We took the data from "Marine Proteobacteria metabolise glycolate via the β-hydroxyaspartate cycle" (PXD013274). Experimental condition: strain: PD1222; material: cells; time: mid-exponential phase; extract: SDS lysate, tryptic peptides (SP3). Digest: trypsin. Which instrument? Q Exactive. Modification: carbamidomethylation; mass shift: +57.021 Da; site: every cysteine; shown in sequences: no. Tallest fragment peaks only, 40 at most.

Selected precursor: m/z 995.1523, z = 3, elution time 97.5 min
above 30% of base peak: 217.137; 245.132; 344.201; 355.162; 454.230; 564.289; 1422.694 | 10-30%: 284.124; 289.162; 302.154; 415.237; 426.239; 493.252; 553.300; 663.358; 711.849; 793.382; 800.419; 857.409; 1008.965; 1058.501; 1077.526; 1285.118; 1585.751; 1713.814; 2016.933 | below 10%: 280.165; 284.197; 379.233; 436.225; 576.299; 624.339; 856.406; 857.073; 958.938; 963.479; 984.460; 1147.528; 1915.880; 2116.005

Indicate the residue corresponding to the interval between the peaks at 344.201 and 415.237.
Here the gap is 71.036, a match for alanine (A) with its residue mass of 71.037.

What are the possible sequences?
#1 LMVAPGEAVVTSDGAYPTFNYHVAGFGGR | very strong, 99%

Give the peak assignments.
y3 (289.162), y5 (493.252), y6 (564.289), y7 (663.358), y8 (800.419), y9 (963.479), y10 (1077.526), y13 (1422.694), y13^2 (711.849), y14 (1585.751), y14^2 (793.382), y16 (1713.814), y16^2 (857.409), y18 (1915.880), y19 (2016.933), y19^2 (1008.965), y20 (2116.005), y20^2 (1058.501), y25^2 (1285.118), b2 (245.132), b3 (344.201), b4 (415.237), a2 (217.137), int. PGE (284.124), int. MVA (302.154), int. APGE (355.162), int. PGEAV (454.230), int. PGEAVV (553.300)